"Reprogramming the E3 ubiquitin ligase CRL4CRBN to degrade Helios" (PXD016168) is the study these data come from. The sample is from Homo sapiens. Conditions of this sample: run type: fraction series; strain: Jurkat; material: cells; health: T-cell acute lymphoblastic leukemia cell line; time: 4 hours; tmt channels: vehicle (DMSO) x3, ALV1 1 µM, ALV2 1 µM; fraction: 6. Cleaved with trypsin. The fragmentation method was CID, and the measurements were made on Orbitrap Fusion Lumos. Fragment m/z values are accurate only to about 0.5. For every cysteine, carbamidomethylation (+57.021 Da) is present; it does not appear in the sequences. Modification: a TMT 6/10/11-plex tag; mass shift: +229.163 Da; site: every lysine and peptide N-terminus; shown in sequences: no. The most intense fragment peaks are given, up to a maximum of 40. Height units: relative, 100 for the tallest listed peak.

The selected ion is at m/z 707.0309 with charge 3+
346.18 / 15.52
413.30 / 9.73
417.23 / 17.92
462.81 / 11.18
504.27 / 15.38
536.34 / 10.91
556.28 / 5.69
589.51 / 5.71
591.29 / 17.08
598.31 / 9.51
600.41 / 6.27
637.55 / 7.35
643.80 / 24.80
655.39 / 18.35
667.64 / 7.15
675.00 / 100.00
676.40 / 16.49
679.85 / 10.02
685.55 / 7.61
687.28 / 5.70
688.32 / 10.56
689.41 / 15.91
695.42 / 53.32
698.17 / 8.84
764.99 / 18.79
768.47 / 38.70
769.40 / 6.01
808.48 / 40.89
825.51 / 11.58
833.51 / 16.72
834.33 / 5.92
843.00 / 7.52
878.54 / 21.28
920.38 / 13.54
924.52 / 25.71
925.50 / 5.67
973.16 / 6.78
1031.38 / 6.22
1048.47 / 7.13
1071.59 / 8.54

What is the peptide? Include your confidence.
TPQVIGVM[Oxidation]QSQNSSAGNR
Assignment confidence: firm, 99%

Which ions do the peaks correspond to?
346.18 [y3], 413.30 [b6++], 417.23 [y4], 462.81 [b7++], 504.27 [y5], 536.34 [b8++], 556.28 [b3], 591.29 [y6], 598.31 [y11++], 600.41 [b9++], 643.80 [b10++], 655.39 [b4], 676.40 [y13++], 687.28 [y7-H2O], 688.32 [y7-NH3], 764.99 [b12++], 768.47 [b5], 769.40 [b5 isotope], 808.48 [b13++], 825.51 [b6], 833.51 [y8], 834.33 [y8 isotope], 843.00 [b14-H2O++], 878.54 [b15-H2O++], 920.38 [y9], 924.52 [b7], 925.50 [b7 isotope], 973.16 [b17++], 1031.38 [y10-NH3], 1048.47 [y10], 1071.59 [b8]

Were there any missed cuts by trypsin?
No missed cleavages.

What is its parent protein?
Cleavage and polyadenylation specificity factor subunit 4 (CPSF4, O95639), residues 218 to 235.

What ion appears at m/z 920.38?
The identity of the m/z 920.38 peak is y9: the last 9 residues (SQNSSAGNR), charge 1+.